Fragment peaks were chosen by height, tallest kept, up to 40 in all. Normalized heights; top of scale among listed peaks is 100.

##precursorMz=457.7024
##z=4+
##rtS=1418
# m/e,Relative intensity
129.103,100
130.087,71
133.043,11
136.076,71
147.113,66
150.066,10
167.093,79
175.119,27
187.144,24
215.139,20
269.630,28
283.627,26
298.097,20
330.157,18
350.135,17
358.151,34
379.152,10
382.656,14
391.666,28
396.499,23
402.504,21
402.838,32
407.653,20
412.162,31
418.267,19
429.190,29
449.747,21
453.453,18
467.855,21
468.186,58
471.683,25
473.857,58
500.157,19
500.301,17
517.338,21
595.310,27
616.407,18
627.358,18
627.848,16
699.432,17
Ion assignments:
mz,ion
129.103,y1-H2O
130.087,y1-NH3
133.043,imm(C(cam))
136.076,imm(Y)
147.113,y1
167.093,a1
283.627,b4²⁺
330.157,a2
350.135,ADY internal
358.151,b2
382.656,b6-H2O²⁺
391.666,b6²⁺
429.190,b3
453.453,p-NH3⁴⁺
471.683,b7²⁺
473.857,b12³⁺
595.310,y5
Candidate: (cam)-HYAHTDC(cam)PGHADYVK
Chance of being right: 45%
Other candidates: H(cam)YAHTDC(cam)PGHADYVK - 30%
These differ only in where the modification sits.

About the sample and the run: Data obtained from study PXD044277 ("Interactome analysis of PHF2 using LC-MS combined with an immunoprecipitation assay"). Source species: Homo sapiens. Recorded for this sample: strain: HepG2; material: cells; genotype: overexpression of Flag/SBP-tagged PHF2; extract: streptavidin affinity pull-down; treatment: bait: Flag/SBP-PHF2. The enzyme used for digestion was trypsin. Mass spectrometer Q Exactive, fragmentation HCD.